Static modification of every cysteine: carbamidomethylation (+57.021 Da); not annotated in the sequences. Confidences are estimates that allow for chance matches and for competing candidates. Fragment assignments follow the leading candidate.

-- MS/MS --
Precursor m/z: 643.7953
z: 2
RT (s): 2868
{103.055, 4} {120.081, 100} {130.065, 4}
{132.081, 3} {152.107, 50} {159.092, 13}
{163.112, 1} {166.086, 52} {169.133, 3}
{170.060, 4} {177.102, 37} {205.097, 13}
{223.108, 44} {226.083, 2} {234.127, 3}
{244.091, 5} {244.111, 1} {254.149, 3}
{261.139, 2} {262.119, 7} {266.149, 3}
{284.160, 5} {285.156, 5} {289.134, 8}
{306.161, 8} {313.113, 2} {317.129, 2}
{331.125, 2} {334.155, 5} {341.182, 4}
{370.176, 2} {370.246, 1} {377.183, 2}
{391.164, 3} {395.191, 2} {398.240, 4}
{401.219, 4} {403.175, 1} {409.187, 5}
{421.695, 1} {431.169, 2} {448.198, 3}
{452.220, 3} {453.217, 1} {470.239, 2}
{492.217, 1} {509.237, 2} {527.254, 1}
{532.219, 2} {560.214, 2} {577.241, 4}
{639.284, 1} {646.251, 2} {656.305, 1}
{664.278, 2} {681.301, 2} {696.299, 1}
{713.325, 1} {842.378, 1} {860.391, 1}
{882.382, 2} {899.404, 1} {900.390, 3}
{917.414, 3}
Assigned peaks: 120.081 = imm. F | 159.092 = imm. W | 166.086 = y1 | 205.097 = y2-H2O | 223.108 = y2 | 226.083 = int. NE-H2O | 244.091 = int. NE | 254.149 = int. K[+68.0262]G | 262.119 = int. FN | 266.149 = int. SK[+68.0262]-H2O | 284.160 = int. SK[+68.0262] | 306.161 = a2 | 313.113 = int. NES-H2O | 331.125 = int. NES | 334.155 = b2 | 341.182 = int. SK[+68.0262]G | 370.176 = y3 | 391.164 = int. FNE | 401.219 = int. K[+68.0262]GF | 409.187 = y4-H2O | 421.695 = b6-H2O++ | 431.169 = b3-NH3 | 448.198 = b3 | 560.214 = b4-NH3 | 577.241 = b4 | 664.278 = b5 | 842.378 = b6-H2O | 860.391 = b6 | 899.404 = b7-H2O | 900.390 = b7-NH3 | 917.414 = b7
Top hit: WFNESK[+68.0262]GFGF
How sure: highly likely
Calculated mass: 1285.5768 Da; Explained intensity: 66%; Backbone bonds with an ion: 8 of 9; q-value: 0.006

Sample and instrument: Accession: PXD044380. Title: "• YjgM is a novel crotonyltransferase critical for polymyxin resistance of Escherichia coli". Source organism: Escherichia coli. Recorded for this sample: material: whole-cell protein; genotype: wild type; extract: crotonyl-lysine peptide enrichment. Digested with trypsin. Spectra were acquired by HCD fragmentation; the instrument was Q Exactive.